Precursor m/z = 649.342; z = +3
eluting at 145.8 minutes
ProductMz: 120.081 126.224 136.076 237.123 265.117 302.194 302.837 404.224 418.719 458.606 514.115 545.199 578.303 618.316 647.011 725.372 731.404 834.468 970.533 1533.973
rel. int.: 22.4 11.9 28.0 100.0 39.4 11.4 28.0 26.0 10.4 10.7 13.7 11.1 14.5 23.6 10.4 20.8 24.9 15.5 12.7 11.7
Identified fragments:
y4+ 404.224
y6+ 618.316
y7+ 731.404
b5+ 578.303
b6+ 725.372
imm F 120.081
imm Y 136.076
Proposed sequence: HAQLQFYDVLLVDTAGR, probable
Monoisotopic mass: 1945.0058 Da | Bonds covered: 5 of 16 | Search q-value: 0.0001 | From protein: Signal recognition particle protein (ffh, B4EUW3) | Residues: 178-194

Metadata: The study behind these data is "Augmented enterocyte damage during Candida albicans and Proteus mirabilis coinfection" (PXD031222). Organisms in this study: Candida albicans and Proteus mirabilis HI4320. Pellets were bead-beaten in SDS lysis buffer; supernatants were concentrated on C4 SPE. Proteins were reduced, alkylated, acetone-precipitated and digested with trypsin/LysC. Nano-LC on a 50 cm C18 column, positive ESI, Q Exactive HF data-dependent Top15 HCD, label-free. Sample details: strain: HI4320; medium: KBM cell culture medium; treatment: none (unconditioned medium); time: 5 h. Protease used: trypsin. Run on Q Exactive HF.